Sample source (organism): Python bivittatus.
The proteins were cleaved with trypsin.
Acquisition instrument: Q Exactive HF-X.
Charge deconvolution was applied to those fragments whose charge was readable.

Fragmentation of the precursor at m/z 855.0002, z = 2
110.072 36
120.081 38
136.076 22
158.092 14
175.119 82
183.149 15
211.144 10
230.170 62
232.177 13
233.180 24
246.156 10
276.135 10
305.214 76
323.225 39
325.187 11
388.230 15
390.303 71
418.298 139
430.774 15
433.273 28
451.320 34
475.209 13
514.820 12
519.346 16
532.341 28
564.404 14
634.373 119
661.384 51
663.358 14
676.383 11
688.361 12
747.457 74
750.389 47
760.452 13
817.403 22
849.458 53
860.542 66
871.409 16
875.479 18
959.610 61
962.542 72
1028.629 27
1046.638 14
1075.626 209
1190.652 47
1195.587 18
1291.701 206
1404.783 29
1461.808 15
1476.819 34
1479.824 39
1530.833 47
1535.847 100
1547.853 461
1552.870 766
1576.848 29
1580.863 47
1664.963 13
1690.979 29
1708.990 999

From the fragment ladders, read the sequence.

For precursor m/z 855.0002 and charge 2+: neutral mass 1707.986 Da.

The y-ion series, read from the C-terminus, with a start of 19.018 (water plus a proton):
y1 175.119: +156.101 = R
y2 246.156: +71.037 = A
y4 388.230: +142.074 = a mass that would fit A + A
y6 663.358: +275.128 = a gap that may be F + Q (this step gives no order)
y7 750.389: +87.031 = S
y8 849.458: +99.069 = V
y9 962.542: +113.084 = L/I
y10 1075.626: +113.084 = L/I
y11 1190.652: +115.026 = D
y12 1291.701: +101.049 = T
The whole peptide (MH+) lies 417.29 above the last y ion, matching L/I with the terminal +304.21

The b series is read from the N-terminus and starts from a proton (1.007):
b1 418.298: +417.291 = L/I with the terminal +304.21
b2 519.346: +101.048 = T
b3 634.373: +115.027 = D
b4 747.457: +113.084 = L/I
b5 860.542: +113.085 = L/I
b6 959.610: +99.068 = V
b7 1046.638: +87.028 = S

These singly charged ions give only part of the sequence: (tmtpro)-LTDLLVS(275.128 Da)(142.074 Da)AR. L is written for L/I.

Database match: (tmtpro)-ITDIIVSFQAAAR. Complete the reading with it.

275.128: FQ, 275.127 by calculation
142.074: AA, 142.074 by calculation
Total: 1707.984 Da calculated, 1707.986 Da from the precursor.

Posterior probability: 0.99
Ion assignments:
y1 175.119
y2 246.156
y4 388.230
y6 663.358
y7 750.389
y8 849.458
y9 962.542
y10 1075.626
y11 1190.652
y12 1291.701
b1 418.298
b2 519.346
b3 634.373
b4 747.457
b5 860.542
b6 959.610
b7 1046.638
y1-NH3 158.092
b7-H2O 1028.629
a1 390.303
precursor 1708.990
imm(F) 120.081
whole tag 305.214